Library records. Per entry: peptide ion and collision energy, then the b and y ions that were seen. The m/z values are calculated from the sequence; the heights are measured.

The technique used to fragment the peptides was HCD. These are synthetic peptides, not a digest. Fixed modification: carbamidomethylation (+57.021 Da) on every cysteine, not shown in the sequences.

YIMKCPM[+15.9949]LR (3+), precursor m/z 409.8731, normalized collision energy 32
```text
175.119 Th, 19 = y1;
266.649 Th, 5 = y4(2+);
277.155 Th, 8 = b2;
288.203 Th, 10 = y2;
346.665 Th, 9 = y5(2+);
410.712 Th, 40 = y6(2+);
435.238 Th, 6 = y3;
476.232 Th, 22 = y7(2+);
532.291 Th, 100 = y4;
532.774 Th, 3 = y8(2+);
692.322 Th, 92 = y5;
820.417 Th, 25 = y6;
951.457 Th, 3 = y7
```

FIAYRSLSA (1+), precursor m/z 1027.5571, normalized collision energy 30
```text
177.087 Th, 5 = y2;
261.160 Th, 38 = b2;
332.197 Th, 63 = b3;
495.260 Th, 10 = b4;
533.304 Th, 19 = y5;
651.361 Th, 100 = b5;
696.367 Th, 22 = y6;
738.393 Th, 27 = b6;
767.405 Th, 10 = y7;
851.477 Th, 17 = b7;
880.489 Th, 4 = y8;
938.509 Th, 33 = b8
```

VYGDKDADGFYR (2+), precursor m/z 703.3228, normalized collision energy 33
```text
175.119 Th, 17 = y1;
263.139 Th, 21 = b2;
320.160 Th, 7 = b3;
338.182 Th, 6 = y2;
435.187 Th, 7 = b4;
485.251 Th, 3 = y3;
486.233 Th, 23 = y8(2+);
534.735 Th, 1 = b10(2+);
542.272 Th, 78 = y4;
543.746 Th, 13 = y9(2+);
572.257 Th, 53 = y10(2+);
653.789 Th, 100 = y11(2+);
657.299 Th, 19 = y5;
678.309 Th, 6 = b6;
728.336 Th, 49 = y6;
749.346 Th, 2 = b7;
843.363 Th, 68 = y7;
864.373 Th, 6 = b8;
971.458 Th, 27 = y8;
1068.463 Th, 2 = b10;
1086.485 Th, 11 = y9;
1143.506 Th, 60 = y10;
1306.570 Th, 8 = y11
```

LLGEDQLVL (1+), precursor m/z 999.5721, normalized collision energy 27
```text
227.175 Th, 6 = b2;
231.170 Th, 1 = y2;
284.197 Th, 2 = b3;
413.239 Th, 8 = b4;
472.313 Th, 6 = y4;
528.266 Th, 17 = b5;
587.340 Th, 1 = y5;
656.325 Th, 64 = b6;
769.409 Th, 100 = b7;
773.404 Th, 6 = y7;
868.477 Th, 95 = b8;
886.488 Th, 2 = y8
```

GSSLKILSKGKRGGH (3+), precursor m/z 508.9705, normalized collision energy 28
```text
470.278 Th, 25 = y9(2+);
526.820 Th, 75 = y10(2+);
590.867 Th, 100 = y11(2+);
611.337 Th, 50 = y6;
647.409 Th, 50 = y12(2+);
685.417 Th, 25 = b14(2+);
690.925 Th, 50 = y13(2+)
```

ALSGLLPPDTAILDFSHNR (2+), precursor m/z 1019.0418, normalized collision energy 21
```text
175.119 Th, 2 = y1;
329.182 Th, 2 = b4;
442.266 Th, 27 = b5;
555.350 Th, 46 = b6;
652.403 Th, 3 = b7;
660.321 Th, 5 = y5;
741.870 Th, 93 = y13(2+);
775.348 Th, 2 = y6;
798.412 Th, 16 = y14(2+);
883.465 Th, 6 = y16(2+);
888.432 Th, 4 = y7;
926.981 Th, 4 = y17(2+);
1001.516 Th, 7 = y8;
1072.553 Th, 3 = y9;
1173.601 Th, 6 = y10;
1262.735 Th, 2 = b13;
1377.762 Th, 2 = b14;
1385.681 Th, 6 = y12;
1482.734 Th, 100 = y13;
1595.818 Th, 5 = y14
```

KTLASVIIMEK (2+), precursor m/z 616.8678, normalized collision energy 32
```text
147.113 Th, 65 = y1;
230.150 Th, 28 = b2;
276.155 Th, 38 = y2;
343.234 Th, 15 = b3;
407.196 Th, 68 = y3;
414.271 Th, 15 = b4;
501.303 Th, 5 = b5;
520.280 Th, 53 = y4;
600.372 Th, 20 = b6;
633.364 Th, 38 = y5;
713.456 Th, 40 = b7;
732.432 Th, 23 = y6;
819.464 Th, 63 = y7;
826.540 Th, 35 = b8;
890.502 Th, 80 = y8;
957.580 Th, 20 = b9;
1003.586 Th, 100 = y9;
1086.623 Th, 28 = b10;
1104.633 Th, 88 = y10
```

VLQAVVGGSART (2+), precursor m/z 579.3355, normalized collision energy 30
```text
120.066 Th, 2 = y1;
213.160 Th, 21 = b2;
276.167 Th, 2 = y2;
324.177 Th, 3 = y7(2+);
341.218 Th, 35 = b3;
347.204 Th, 3 = y3;
412.255 Th, 41 = b4;
434.236 Th, 4 = y4;
473.259 Th, 8 = y10(2+);
491.257 Th, 20 = y5;
511.324 Th, 23 = b5;
529.801 Th, 2 = y11(2+);
548.279 Th, 95 = y6;
610.392 Th, 4 = b6;
647.347 Th, 100 = y7;
667.414 Th, 1 = b7;
746.416 Th, 42 = y8;
817.453 Th, 52 = y9;
945.511 Th, 25 = y10;
1058.595 Th, 1 = y11
```

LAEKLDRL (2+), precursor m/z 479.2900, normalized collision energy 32
```text
132.102 Th, 4 = y1;
185.128 Th, 36 = b2;
288.203 Th, 18 = y2;
314.171 Th, 2 = b3;
322.708 Th, 22 = y5(2+);
387.229 Th, 13 = y6(2+);
403.230 Th, 27 = y3;
413.743 Th, 6 = b7(2+);
422.748 Th, 100 = y7(2+);
442.266 Th, 3 = b4;
516.314 Th, 63 = y4;
555.350 Th, 2 = b5;
644.409 Th, 57 = y5;
773.452 Th, 64 = y6;
826.478 Th, 3 = b7;
844.489 Th, 39 = y7
```

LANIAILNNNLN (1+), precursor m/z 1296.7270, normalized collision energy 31
```text
185.128 Th, 16 = b2;
299.171 Th, 64 = b3;
412.255 Th, 45 = b4;
483.293 Th, 100 = b5;
588.274 Th, 6 = y5;
596.377 Th, 49 = b6;
701.358 Th, 7 = y6;
709.461 Th, 18 = b7;
823.504 Th, 5 = b8;
937.547 Th, 6 = b9;
1051.589 Th, 5 = b10
```

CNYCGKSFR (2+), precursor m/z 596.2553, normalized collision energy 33
```text
175.119 Th, 35 = y1;
275.081 Th, 97 = b2;
322.187 Th, 14 = y2;
377.687 Th, 10 = y6(2+);
409.219 Th, 57 = y3;
438.144 Th, 42 = b3;
459.219 Th, 18 = y7(2+);
516.240 Th, 19 = y8(2+);
537.314 Th, 12 = y4;
594.336 Th, 85 = y5;
598.175 Th, 3 = b4;
655.196 Th, 2 = b5;
754.366 Th, 100 = y6;
917.430 Th, 90 = y7;
1031.473 Th, 16 = y8
```

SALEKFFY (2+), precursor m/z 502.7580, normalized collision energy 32
```text
159.076 Th, 85 = b2;
182.081 Th, 100 = y1;
272.160 Th, 15 = b3;
329.150 Th, 21 = y2;
401.203 Th, 13 = b4;
423.723 Th, 13 = y6(2+);
476.218 Th, 7 = y3;
529.298 Th, 6 = b5;
604.313 Th, 50 = y4;
676.366 Th, 40 = b6;
733.356 Th, 62 = y5;
823.435 Th, 12 = b7;
846.440 Th, 39 = y6
```